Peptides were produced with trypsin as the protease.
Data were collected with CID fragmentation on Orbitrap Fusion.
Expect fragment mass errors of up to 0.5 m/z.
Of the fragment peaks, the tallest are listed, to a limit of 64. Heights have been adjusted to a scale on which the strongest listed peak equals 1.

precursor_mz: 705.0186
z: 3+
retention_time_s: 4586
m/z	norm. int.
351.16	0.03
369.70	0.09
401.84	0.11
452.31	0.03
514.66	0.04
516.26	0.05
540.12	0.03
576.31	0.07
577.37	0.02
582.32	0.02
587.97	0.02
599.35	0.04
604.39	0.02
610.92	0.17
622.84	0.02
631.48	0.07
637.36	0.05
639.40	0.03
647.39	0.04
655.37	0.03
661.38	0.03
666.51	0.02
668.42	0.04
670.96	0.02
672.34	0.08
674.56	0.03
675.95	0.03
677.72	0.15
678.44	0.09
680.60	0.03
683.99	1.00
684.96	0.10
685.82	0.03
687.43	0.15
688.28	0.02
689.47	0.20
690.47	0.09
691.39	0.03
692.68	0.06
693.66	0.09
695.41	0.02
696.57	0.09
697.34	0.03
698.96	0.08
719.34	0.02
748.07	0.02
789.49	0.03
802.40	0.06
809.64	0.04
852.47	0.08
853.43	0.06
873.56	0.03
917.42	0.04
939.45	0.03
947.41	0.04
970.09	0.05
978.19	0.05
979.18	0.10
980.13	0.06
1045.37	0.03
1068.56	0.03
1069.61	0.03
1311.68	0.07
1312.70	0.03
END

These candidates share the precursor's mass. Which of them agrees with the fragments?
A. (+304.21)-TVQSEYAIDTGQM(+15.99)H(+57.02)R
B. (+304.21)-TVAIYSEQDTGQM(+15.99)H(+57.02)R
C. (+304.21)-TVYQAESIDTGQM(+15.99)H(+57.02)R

(+304.21)-TVAIYSEQDTGQM(+15.99)H(+57.02)R (B).

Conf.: very likely
Peak labels: 516.26 y3, 802.40 y6, 401.84 y6++, 917.42 y7, 1045.37 y8, 587.97 y9++, 631.48 y10++, 576.31 b3, 689.47 b4, 852.47 b5, 1068.56 b7, 1311.68 b9, 970.09 b14++, 647.39 b9-H2O++, 577.37 b3 13C, 690.47 b4 13C, 1069.61 b7 13C, 1312.70 b9 13C